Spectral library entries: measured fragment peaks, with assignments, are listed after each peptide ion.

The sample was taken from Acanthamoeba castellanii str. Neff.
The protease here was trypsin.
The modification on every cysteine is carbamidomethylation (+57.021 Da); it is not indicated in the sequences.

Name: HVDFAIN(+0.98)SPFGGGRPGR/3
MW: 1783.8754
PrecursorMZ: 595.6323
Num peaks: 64
101.0713 3
102.0555 3
110.0715 28 Imm-H
120.0808 12 Imm-F
129.1023 16
130.0864 3
136.0755 9
138.0662 3
147.1127 6
160.0427 3
175.1188 8 y1
178.0535 5
183.1491 3
185.1285 3 internal AI
185.1649 5
199.1807 3
201.1239 3
209.1394 23 a2
210.0250 39
217.0637 5
237.1344 16 b2
241.9973 6
329.1933 4 y3
331.0442 5
334.1447 6
352.1614 3 b3
410.0857 3
416.1926 3 internal PFGGG
428.0972 48
430.0932 3
493.2032 4
563.2619 4
568.3420 3
570.2648 4 b5
602.2984 3
615.3243 7
661.3330 6
666.4550 3
689.3246 3
717.3737 10 y14(2+)
717.8635 4
734.3951 5
744.3776 5
745.3673 7
746.3568 3
762.3928 25
774.3884 4
777.3965 3
802.4049 3
824.4182 7 y16(2+)
869.4739 4
900.4619 14
933.4017 3
934.4041 3
980.4727 8
981.4562 5
987.5135 100 y10
1005.4938 4
1102.5396 16 y11
1189.6146 67
1215.6235 7 y12
1286.6683 5 y13
1548.7570 48 y15
1785.8599 26
Confidence in the match: 0.98